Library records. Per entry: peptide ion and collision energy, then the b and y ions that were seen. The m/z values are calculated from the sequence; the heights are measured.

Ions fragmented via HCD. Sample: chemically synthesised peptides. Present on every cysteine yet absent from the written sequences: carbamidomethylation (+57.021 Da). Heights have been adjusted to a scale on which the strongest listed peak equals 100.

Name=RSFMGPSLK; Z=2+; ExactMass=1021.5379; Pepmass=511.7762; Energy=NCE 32
#, m/z, relative abundance, Annotation
1, 147.113, 100, y1
2, 244.140, 2, b2
3, 260.197, 30, y2
4, 261.628, 3, b4++
5, 290.139, 4, b5++
6, 338.665, 7, b6++
7, 347.229, 4, y3
8, 382.181, 6, b7++
9, 391.209, 7, b3
10, 444.282, 7, y4
11, 501.303, 10, y5
12, 522.249, 24, b4
13, 579.271, 56, b5
14, 632.344, 5, y6
15, 763.356, 73, b7
16, 779.412, 4, y7
17, 866.444, 7, y8
18, 876.440, 40, b8

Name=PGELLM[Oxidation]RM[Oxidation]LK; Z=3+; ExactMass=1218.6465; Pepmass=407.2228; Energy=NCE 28
#, m/z, relative abundance, Annotation
1, 147.113, 7, y1
2, 155.081, 5, b2
3, 260.197, 2, y2
4, 284.124, 5, b3
5, 397.208, 6, b4
6, 407.218, 100, b7++
7, 412.230, 2, y6++
8, 468.772, 5, y7++
9, 480.736, 4, b8++
10, 510.292, 2, b5
11, 533.293, 7, y8++
12, 537.278, 1, b9++
13, 561.804, 52, y9++
14, 563.333, 1, y4
15, 710.369, 1, y5
16, 823.453, 1, y6

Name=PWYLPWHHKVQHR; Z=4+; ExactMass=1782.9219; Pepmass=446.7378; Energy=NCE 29
#, m/z, relative abundance, Annotation
1, 175.119, 16, y1
2, 270.156, 3, y4++
3, 284.139, 39, b2
4, 312.178, 7, y2
5, 314.511, 16, y7+++
6, 334.204, 5, y5++
7, 402.733, 42, y6++
8, 408.888, 40, y9+++
9, 448.905, 3, b10+++
10, 471.262, 54, y7++
11, 500.937, 7, y11+++
12, 537.277, 5, b12+++
13, 539.305, 18, y4
14, 560.287, 16, b4
15, 562.964, 9, y12+++
16, 564.302, 18, y8++
17, 612.828, 100, y9++
18, 657.340, 8, b5
19, 667.400, 12, y5
20, 669.371, 34, y10++
21, 750.902, 13, y11++
22, 804.459, 8, y6

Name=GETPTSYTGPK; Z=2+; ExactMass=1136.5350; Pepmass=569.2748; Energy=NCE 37
#, m/z, relative abundance, Annotation
1, 147.113, 5, y1
2, 187.071, 80, b2
3, 244.166, 25, y2
4, 288.119, 12, b3
5, 301.187, 41, y3
6, 402.235, 38, y4
7, 425.719, 57, y8++
8, 476.243, 4, y9++
9, 565.298, 24, y5
10, 652.330, 65, y6
11, 753.378, 93, y7
12, 850.430, 100, y8
13, 951.478, 11, y9

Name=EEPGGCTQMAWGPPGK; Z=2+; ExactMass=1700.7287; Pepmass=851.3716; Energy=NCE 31
#, m/z, relative abundance, Annotation
1, 147.113, 1, y1
2, 204.134, 4, y2
3, 259.092, 6, b2
4, 301.187, 14, y3
5, 398.240, 41, y4
6, 455.261, 38, y5
7, 641.341, 19, y6
8, 712.378, 14, y7
9, 722.329, 100, y14++
10, 843.418, 12, y8
11, 971.477, 8, y9
12, 1072.524, 10, y10
13, 1232.555, 3, y11
14, 1289.577, 4, y12
15, 1443.651, 4, y14

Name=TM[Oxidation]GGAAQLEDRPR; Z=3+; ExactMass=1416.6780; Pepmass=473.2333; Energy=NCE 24
#, m/z, relative abundance, Annotation
1, 175.119, 1, y1
2, 214.640, 2, y3++
3, 249.090, 9, b2
4, 272.154, 1, y4++
5, 272.172, 1, y2
6, 306.112, 1, b3
7, 336.675, 1, y5++
8, 363.133, 1, b4
9, 393.217, 1, y6++
10, 428.273, 3, y3
11, 434.170, 1, b5
12, 457.246, 1, y7++
13, 492.765, 4, y8++
14, 505.208, 1, b6
15, 528.283, 2, y9++
16, 543.300, 1, y4
17, 556.794, 8, y10++
18, 573.764, 1, b11++
19, 585.305, 100, y11++
20, 622.290, 1, b12++
21, 633.266, 1, b7
22, 658.822, 7, y12++
23, 785.426, 1, y6
24, 990.420, 1, b10

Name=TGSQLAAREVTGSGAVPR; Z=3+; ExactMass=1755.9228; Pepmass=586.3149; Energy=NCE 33
#, m/z, relative abundance, Annotation
1, 159.076, 21, b2
2, 175.119, 3, y1
3, 246.108, 7, b3
4, 272.172, 11, y2
5, 293.669, 1, y6++
6, 371.240, 6, y3
7, 374.167, 8, b4
8, 393.217, 3, b8++
9, 442.277, 4, y4
10, 457.738, 6, b9++
11, 487.251, 4, b5
12, 499.299, 21, y5
13, 507.272, 1, b10++
14, 558.288, 1, b6
15, 564.810, 6, y11++
16, 586.331, 16, y6
17, 600.328, 29, y12++
18, 629.325, 1, b7
19, 635.847, 100, y13++
20, 643.352, 31, y7
21, 692.389, 83, y14++
22, 744.400, 37, y8
23, 756.418, 31, y15++
24, 785.426, 2, b8
25, 799.934, 35, y16++
26, 828.445, 23, y17++
27, 843.468, 4, y9
28, 914.469, 9, b9
29, 972.511, 4, y10
30, 1013.537, 4, b10
31, 1114.585, 1, b11

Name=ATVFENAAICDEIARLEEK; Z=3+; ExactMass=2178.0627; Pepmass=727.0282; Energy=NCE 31
#, m/z, relative abundance, Annotation
1, 147.113, 38, y1
2, 173.092, 100, b2
3, 272.160, 22, b3
4, 276.155, 56, y2
5, 405.198, 11, y3
6, 419.229, 9, b4
7, 518.282, 14, y4
8, 548.271, 5, b5
9, 551.791, 2, y9++
10, 631.806, 11, y10++
11, 674.383, 15, y5
12, 688.348, 11, y11++
13, 723.867, 13, y12++
14, 745.420, 26, y6
15, 759.385, 12, y13++
16, 816.406, 17, y14++
17, 858.504, 14, y7
18, 880.928, 10, y15++
19, 954.462, 8, y16++
20, 987.547, 22, y8
21, 1102.574, 20, y9
22, 1262.604, 27, y10
23, 1375.689, 10, y11
24, 1446.726, 2, y12

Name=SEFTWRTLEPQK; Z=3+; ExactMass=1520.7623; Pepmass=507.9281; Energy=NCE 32
#, m/z, relative abundance, Annotation
1, 147.113, 22, y1
2, 186.616, 1, y3++
3, 217.082, 62, b2
4, 275.171, 5, y2
5, 364.150, 2, b3
6, 372.224, 66, y3
7, 436.253, 5, y7++
8, 465.198, 1, b4
9, 501.267, 5, y4
10, 529.293, 20, y8++
11, 579.817, 41, y9++
12, 614.351, 2, y5
13, 653.351, 100, y10++
14, 715.398, 4, y6
15, 717.872, 9, y11++
16, 871.500, 2, y7
17, 1021.510, 1, b8
18, 1057.579, 3, y8
19, 1150.553, 1, b9
20, 1158.627, 1, y9